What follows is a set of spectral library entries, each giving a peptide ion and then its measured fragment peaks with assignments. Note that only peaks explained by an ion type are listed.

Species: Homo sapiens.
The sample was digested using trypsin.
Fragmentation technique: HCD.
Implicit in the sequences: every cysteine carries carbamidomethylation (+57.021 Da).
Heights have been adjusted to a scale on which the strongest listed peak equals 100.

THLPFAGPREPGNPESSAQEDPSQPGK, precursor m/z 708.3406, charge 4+
101.072 10 immonium Q
120.081 6 immonium F
129.066 4 int. AG
129.103 5 y1-H2O
147.113 9 y1
199.108 12 int. EP-CO
200.103 6 int. AQ
204.135 10 y2
227.103 17 int. EP
239.114 36 b2
240.098 9 int. QE-H2O
258.109 4 int. QE
295.140 7 int. PSQ-H2O
296.124 8 int. PES-H2O
301.187 97 y3
307.168 6 y6^2+
313.151 14 int. PSQ
314.135 4 int. PES
341.146 6 int. NPE
352.198 42 b3
428.177 4 int. NPES
484.228 7 y9-H2O^2+
493.233 5 y9^2+
534.269 7 b15^3+
613.331 43 y6
630.828 5 b12^2+
667.357 4 b6
687.850 100 b13^2+
728.359 22 y7
800.898 18 b15^2+
835.410 4 b16-H2O^2+
835.913 8 b16-H2O^2+ iso1
844.414 8 b16^2+
857.401 26 y8
878.925 16 b17-H2O^2+
887.929 8 b17^2+
914.446 8 b18-H2O^2+
923.449 8 b18^2+
968.430 9 y9-NH3
985.461 18 y9
1051.999 6 b20^2+
1056.498 6 y10
1109.513 25 b21^2+
1143.529 5 y11
1230.564 9 y12
1374.691 4 b13
Confidence in the match: 99%

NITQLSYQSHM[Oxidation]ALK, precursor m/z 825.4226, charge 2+
101.071 5 immonium Q
110.071 5 immonium H
129.102 7 y1-H2O
130.086 4 y1-NH3
136.076 10 immonium Y
147.113 16 y1
200.139 100 a2
228.134 65 b2
230.113 34 int. TQ
242.152 4 int. QL
260.196 6 y2
311.171 17 b3-H2O
325.188 4 int. ITQ-H2O
329.181 20 b3
331.234 4 y3
343.197 7 int. ITQ
414.270 4 y4-CH4SO
439.230 12 b4-H2O
457.243 11 b4
478.270 5 y4
551.331 4 y5-CH4SO
570.324 11 b5
615.326 8 y5
638.364 9 y6-CH4SO
652.815 7 y11-NH3^2+
679.855 6 y12-CH4SO^2+
702.359 12 y6
703.347 4 y12-NH3^2+
711.856 18 y12^2+
766.417 4 y7-CH4SO
793.416 6 p-CH4SO^2+
830.414 14 y7
929.482 10 y8-CH4SO
993.481 19 y8
1016.513 36 y9-CH4SO
1062.494 5 y9-H2O
1080.511 58 y9
1129.596 24 y10-CH4SO
1193.594 37 y10
1257.657 12 y11-CH4SO
1321.654 15 y11
1358.704 24 y12-CH4SO
1422.701 31 y12
Confidence in the match: 99%

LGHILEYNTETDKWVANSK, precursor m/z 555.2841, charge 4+
159.091 23 immonium W
167.092 9 int. GH-CO
195.088 28 int. GH
203.102 12 int. TE-CO
223.155 8 int. HI-CO
231.096 11 int. TE
234.145 30 y2
244.128 8 int. DK
251.149 10 int. HI
278.113 10 int. YN
290.160 9 b3-H2O
308.171 100 b3
331.160 9 y3-NH3
348.186 22 y3
393.259 20 a4
419.224 83 y4
421.256 49 b4
506.344 8 a5
518.293 67 y5
524.773 36 y9^2+
534.338 36 b5
580.289 29 y10-H2O^2+
589.295 24 y10^2+
630.813 14 y11-H2O^2+
635.384 12 a6
639.818 52 y11^2+
645.376 10 b6-H2O
663.381 81 b6
687.833 21 y12-H2O^2+
688.331 40 y12-NH3^2+
696.843 26 y12^2+
704.371 58 y6
769.863 18 y13-NH3^2+
826.448 28 b7
940.489 10 b8
947.495 13 y8
1048.537 18 y9
Confidence in the match: 99%

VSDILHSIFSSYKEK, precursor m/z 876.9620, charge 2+
110.071 27 immonium H
129.103 89 y1-H2O
130.087 11 y1-NH3
136.076 24 immonium Y
147.113 19 y1
201.124 10 int. SI
258.145 27 y2-H2O
261.159 8 int. IF
276.157 34 y2
284.126 18 b3-H2O
302.135 64 b3
316.153 15 int. SDI
387.225 49 y3-NH3
404.253 29 y3
415.219 49 b4
429.236 10 int. SDIL
528.306 16 b5
613.318 32 y10^2+
654.353 15 y5
665.373 26 b6
669.861 20 y11^2+
670.360 25 y11^2+ iso1
726.415 20 y12^2+
741.386 11 y6
752.406 17 b7
803.919 19 b14^2+
847.474 16 b8-H2O
865.481 11 b8
867.963 29 p-H2O^2+
868.464 46 p-NH3^2+
888.449 35 y7
1088.565 80 y9
1225.623 100 y10
1338.705 36 y11
Confidence in the match: 99%

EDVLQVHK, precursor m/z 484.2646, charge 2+
110.071 39 immonium H
129.102 33 y1-H2O
130.086 18 y1-NH3
147.113 31 y1
185.165 7 int. VL-CO
213.160 7 int. VL
217.082 19 a2
227.066 29 b2-H2O
237.135 24 int. VH
242.150 16 int. LQ
245.077 64 b2
266.161 32 y2-H2O
284.172 87 y2
312.695 10 y5^2+
326.134 12 b3-H2O
341.218 16 int. VLQ
344.145 19 b3
362.229 14 y6^2+
365.194 15 int. QVH
365.230 6 y3-H2O
383.240 38 y3
439.218 10 b4-H2O
456.245 6 int. DVLQ
475.257 18 p-H2O^2+
478.277 14 int. LQVH
493.288 25 y4-H2O
494.272 36 y4-NH3
511.298 54 y4
607.356 5 y5-NH3
624.383 100 y5
723.453 25 y6
838.477 17 y7
Confidence in the match: 99%